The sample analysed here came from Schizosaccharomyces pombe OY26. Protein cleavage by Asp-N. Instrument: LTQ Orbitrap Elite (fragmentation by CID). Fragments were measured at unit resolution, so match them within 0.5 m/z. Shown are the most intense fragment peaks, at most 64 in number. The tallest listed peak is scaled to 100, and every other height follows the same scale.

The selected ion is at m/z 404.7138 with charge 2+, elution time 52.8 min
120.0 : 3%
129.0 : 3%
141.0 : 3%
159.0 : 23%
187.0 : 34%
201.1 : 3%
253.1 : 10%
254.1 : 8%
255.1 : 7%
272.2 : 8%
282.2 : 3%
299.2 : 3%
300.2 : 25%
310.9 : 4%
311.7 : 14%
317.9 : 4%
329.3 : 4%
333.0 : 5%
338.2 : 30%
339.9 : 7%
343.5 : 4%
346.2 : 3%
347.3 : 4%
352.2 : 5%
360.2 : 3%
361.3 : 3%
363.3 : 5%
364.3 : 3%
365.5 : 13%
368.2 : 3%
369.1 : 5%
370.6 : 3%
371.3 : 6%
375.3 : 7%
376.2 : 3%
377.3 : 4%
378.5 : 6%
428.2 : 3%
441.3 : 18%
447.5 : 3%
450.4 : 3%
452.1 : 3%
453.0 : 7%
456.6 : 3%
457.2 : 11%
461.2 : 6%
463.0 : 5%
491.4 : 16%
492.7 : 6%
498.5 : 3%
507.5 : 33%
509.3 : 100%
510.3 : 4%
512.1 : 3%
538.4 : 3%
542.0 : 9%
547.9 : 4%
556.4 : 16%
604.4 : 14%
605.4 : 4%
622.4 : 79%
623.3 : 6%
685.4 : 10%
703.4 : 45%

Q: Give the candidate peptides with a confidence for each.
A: DAIKQFS [confident, 99%]

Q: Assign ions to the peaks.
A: y2 (253.1), y4 (509.3), y5 (622.4), y5++ (311.7), b2 (187.0), b3 (300.2), b4 (428.2), b5 (556.4), b6 (703.4), y4-H2O (491.4), y5-H2O (604.4), y6-H2O++ (338.2), b3-H2O (282.2), b5-H2O (538.4), b6-H2O (685.4), a2 (159.0), a3 (272.2), immonium F (120.0), y4 iso1 (510.3), y5 iso1 (623.3)

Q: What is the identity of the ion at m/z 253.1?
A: For m/z 253.1, the assignment is y2: the last 2 residues (FS), charge 1+.

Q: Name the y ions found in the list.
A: y2, y4 and y5.

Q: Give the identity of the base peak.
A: m/z 509.3 is labelled y4, which refers to the last 4 residues (KQFS), charge 1+.